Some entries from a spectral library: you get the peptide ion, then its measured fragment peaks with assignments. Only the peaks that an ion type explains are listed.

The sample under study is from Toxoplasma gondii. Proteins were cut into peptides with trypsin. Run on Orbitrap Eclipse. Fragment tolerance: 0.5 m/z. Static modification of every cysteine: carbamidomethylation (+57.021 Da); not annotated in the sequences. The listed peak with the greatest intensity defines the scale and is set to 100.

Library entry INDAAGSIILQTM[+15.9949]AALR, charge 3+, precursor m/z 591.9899
    343.17 48.4 "b_3"
    359.25 41.4 "y_3"
    414.43 41.7 "b_4"
    430.25 48.9 "y_4"
    542.50 52.5 "b_6"
    673.28 48.7 "b_13 2+"
    678.43 57.6 "y_6"
    724.47 35.8 "b_8-H2O"
    742.62 100.0 "b_8"
    806.57 82.8 "y_7"
    919.65 57.2 "y_8"
Reliability: 99%

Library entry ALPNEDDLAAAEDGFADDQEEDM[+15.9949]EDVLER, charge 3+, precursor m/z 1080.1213
    120.10 61.8 "Imm-F"
    175.14 53.3 "y_1"
    304.22 43.7 "y_2"
    417.34 100.0 "y_3"
    418.20 26.8 "y_3 M+1"
    498.29 30.0 "y_4-H2O"
    516.28 44.1 "y_4"
    525.23 22.4 "b_5"
    631.32 42.5 "y_5"
    737.46 20.3 "b_7-H2O"
    755.40 35.1 "b_7"
    760.43 19.6 "y_6"
    868.53 20.9 "b_8"
    939.51 20.2 "b_9"
    979.85 21.3 "b_19 2+"
    1010.59 24.2 "b_10"
    1022.56 42.0 "y_8"
    1023.52 32.3 "y_8 M+1"
    1151.61 45.2 "y_9"
    1152.60 27.8 "y_9 M+1"
    1280.61 39.2 "y_10"
    1281.56 29.5 "y_10 M+1"
Reliability: 99%

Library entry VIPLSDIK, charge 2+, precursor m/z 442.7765
    86.09 68.4 "Imm-L/I"
    129.13 11.2 "y_1-H2O"
    147.18 15.5 "y_1"
    185.16 98.8 "a_2"
    213.17 21.6 "b_2"
    242.16 3.1 "y_2-H2O"
    260.22 49.6 "y_2"
    336.80 56.5 "y_6 2+"
    375.24 4.2 "y_3"
    462.29 25.8 "y_4"
    463.27 6.3 "y_4 M+1"
    575.41 18.9 "y_5"
    576.47 5.3 "y_5 M+1"
    654.47 4.7 "y_6-H2O"
    672.52 100.0 "y_6"
    673.52 41.3 "y_6 M+1"
Reliability: 99%

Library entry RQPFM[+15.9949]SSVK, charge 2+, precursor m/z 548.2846
    129.11 59.4 "a_1 or y_1-H2O"
    147.16 100.0 "y_1"
    246.23 28.7 "y_2"
    285.25 27.6 "b_2"
    333.25 12.6 "y_3"
    501.39 32.3 "a_4"
    529.41 25.9 "b_4"
    676.43 21.6 "b_5"
    763.45 10.4 "b_6"
    832.52 18.1 "b_7-H2O"
    850.53 40.6 "b_7"
    851.53 17.5 "b_7 M+1"
    949.58 39.6 "b_8"
    950.61 23.2 "b_8 M+1"
Reliability: 99%

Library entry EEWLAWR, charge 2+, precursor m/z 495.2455
    86.05 77.1 "Imm-L/I"
    102.04 20.4 "a_1"
    159.13 97.3 "Imm-W"
    175.09 45.9 "y_1"
    231.12 23.2 "a_2"
    241.12 14.2 "b_2-H2O"
    259.18 18.7 "b_2"
    361.23 33.7 "y_2"
    362.24 8.5 "y_2 M+1"
    427.19 26.1 "b_3-H2O"
    432.27 100.0 "y_3"
    433.31 33.3 "y_3 M+1"
    486.25 6.9 "p-H2O 2+"
    528.31 10.1 "y_4-NH3"
    545.37 71.3 "y_4"
    546.36 19.4 "y_4 M+1"
    731.46 67.0 "y_5"
    732.43 27.8 "y_5 M+1"
Reliability: 98%

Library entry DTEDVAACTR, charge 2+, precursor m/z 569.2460
    175.04 9.5 "y_1"
    189.15 24.8 "a_2"
    199.07 20.1 "b_2-H2O"
    217.13 20.7 "b_2"
    276.22 6.0 "y_2"
    328.11 17.9 "b_3-H2O"
    346.14 7.9 "b_3"
    419.18 4.8 "y_3-NH3"
    436.24 15.2 "y_3"
    443.20 14.4 "b_4-H2O"
    461.22 22.4 "b_4"
    490.30 5.1 "y_4-NH3"
    507.29 44.8 "y_4"
    508.24 8.4 "y_4 M+1"
    542.24 5.6 "b_5-H2O"
    578.29 100.0 "y_5"
    579.29 19.8 "y_5 M+1"
    677.40 30.0 "y_6"
    678.40 5.6 "y_6 M+1"
    792.43 35.1 "y_7"
    793.46 10.9 "y_7 M+1"
    903.45 5.3 "y_8-H2O"
    921.49 21.4 "y_8"
    922.45 15.0 "y_8 M+1"
Reliability: 99%